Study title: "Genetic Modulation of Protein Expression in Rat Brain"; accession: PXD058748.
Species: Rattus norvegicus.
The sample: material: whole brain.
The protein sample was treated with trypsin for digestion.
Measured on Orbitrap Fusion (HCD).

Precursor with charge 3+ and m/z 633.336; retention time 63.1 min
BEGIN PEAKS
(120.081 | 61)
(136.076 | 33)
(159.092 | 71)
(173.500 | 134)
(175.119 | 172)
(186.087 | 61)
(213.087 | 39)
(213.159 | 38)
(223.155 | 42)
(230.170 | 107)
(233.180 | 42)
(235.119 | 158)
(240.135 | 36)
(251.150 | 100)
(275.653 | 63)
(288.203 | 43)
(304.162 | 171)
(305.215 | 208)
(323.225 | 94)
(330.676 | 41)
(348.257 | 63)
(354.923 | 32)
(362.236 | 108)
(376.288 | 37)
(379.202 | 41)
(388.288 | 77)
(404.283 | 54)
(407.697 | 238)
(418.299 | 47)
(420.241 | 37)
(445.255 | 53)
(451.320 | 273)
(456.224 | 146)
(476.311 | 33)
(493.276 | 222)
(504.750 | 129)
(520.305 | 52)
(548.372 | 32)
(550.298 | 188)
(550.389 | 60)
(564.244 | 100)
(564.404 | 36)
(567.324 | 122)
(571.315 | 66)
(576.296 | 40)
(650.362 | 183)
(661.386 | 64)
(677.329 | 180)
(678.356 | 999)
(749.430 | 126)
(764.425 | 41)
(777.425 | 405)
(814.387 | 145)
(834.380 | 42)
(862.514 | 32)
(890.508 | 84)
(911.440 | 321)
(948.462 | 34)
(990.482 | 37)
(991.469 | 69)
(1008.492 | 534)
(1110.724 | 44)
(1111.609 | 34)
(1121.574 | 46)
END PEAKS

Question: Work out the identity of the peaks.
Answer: 175.119 [y1]; 304.162 [y2]; 564.244 [y4]; 677.329 [y5]; 814.387 [y6]; 407.697 [y6(2+)]; 911.440 [y7]; 456.224 [y7(2+)]; 1008.492 [y8]; 504.750 [y8(2+)]; 1121.574 [y9]; 362.236 [b1]; 493.276 [b2]; 550.298 [b3]; 678.356 [b4]; 777.425 [b5]; 890.508 [b6]; 990.482 [y8-18]; 991.469 [y8-17]; 650.362 [a4]; 749.430 [a5]; 862.514 [a6]; 186.087 [int(GQ)]; 213.159 [int(VL)]; 223.155 [int(HL-28)]; 235.119 [int(PH)]; 251.150 [int(HL)]; 445.255 [int(LPPH)]; 576.296 [int(PPHLM)]; 305.215 [cleaved tag]

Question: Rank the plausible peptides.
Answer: (tmtpro)-GMGQVLPPHLMEER (99%)

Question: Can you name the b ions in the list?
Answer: b1, b2, b3, b4, b5 and b6.

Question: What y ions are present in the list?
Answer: y1, y2, y4, y5, y6, y7, y8 and y9.

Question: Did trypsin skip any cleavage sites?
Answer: There are none.

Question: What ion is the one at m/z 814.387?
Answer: The ion y6 accounts for m/z 814.387: the last 6 residues (HLMEER), charge 1+.